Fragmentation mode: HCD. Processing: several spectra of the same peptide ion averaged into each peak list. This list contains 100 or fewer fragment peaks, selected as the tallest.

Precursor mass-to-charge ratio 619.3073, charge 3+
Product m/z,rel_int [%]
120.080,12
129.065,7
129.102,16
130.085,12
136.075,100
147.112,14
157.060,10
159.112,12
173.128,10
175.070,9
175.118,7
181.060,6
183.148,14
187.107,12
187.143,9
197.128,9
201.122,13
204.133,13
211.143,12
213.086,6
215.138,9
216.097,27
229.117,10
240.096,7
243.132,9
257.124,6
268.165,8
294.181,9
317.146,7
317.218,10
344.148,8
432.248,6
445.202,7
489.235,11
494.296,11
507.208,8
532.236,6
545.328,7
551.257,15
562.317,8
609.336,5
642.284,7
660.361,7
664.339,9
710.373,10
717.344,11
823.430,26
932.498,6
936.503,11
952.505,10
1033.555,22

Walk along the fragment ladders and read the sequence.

Precursor neutral mass is 1854.900 Da (m/z 619.3073, charge state 3+).

y series, read from the C-terminus, starting from water plus a proton (19.018):
y1 147.112: +128.094 = K
y2 204.133: +57.021 = G
y3 317.218: +113.085 = L/I
y4 432.248: +115.030 = D
y5 545.328: +113.080 = L/I
y6 660.361: +115.033 = D
y7 823.430: +163.069 = Y
y8 936.503: +113.073 = L/I
y9 1033.555: +97.052 = P
End of the y ladder to MH+: 822.35 = residues left unassigned

From the N-terminus, the b series, with one proton (1.007) as its origin:
b2 216.097: +215.090 = possibly N + T, or Q + S
b3 317.146: +101.049 = T
b5 532.236: +215.090 = possibly N + T, or Q + S

The complement of y 1033.555 lies 291.12 from b 532.236: possibly Q + Y

These singly charged ions give only part of the sequence: (215.090 Da)T(215.090 Da)(291.12 Da)PLYDLDLGK. Leu and Ile weigh the same, so both are written L.

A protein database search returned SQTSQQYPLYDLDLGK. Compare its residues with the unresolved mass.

- SQ: calculated 215.091, observed 215.090
- SQ: calculated 215.091, observed 215.090
- QY: calculated 291.122, observed 291.12
Calculated mass 1854.900 Da; observed 1854.900 Da.

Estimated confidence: almost certain, 99%
Annotated peaks: y1 (147.112); y2 (204.133); y3 (317.218); y3²⁺ (159.112); y4 (432.248); y5 (545.328); y6 (660.361); y7 (823.430); y8 (936.503); y9 (1033.555); b2 (216.097); b3 (317.146); b5 (532.236); y1-H2O (129.102); y1-NH3 (130.085); y2-NH3 (187.107); b6-H2O (642.284); internal-PL-CO (183.148); internal-DL-CO (201.122); internal-PL (211.143); internal-DL (229.117); internal-QQ (257.124); internal-DLD (344.148); internal-QTSQ (445.202); internal-PLYD (489.235); internal-YDLD (507.208); internal-PLYDLD (717.344); imm. Y (136.075)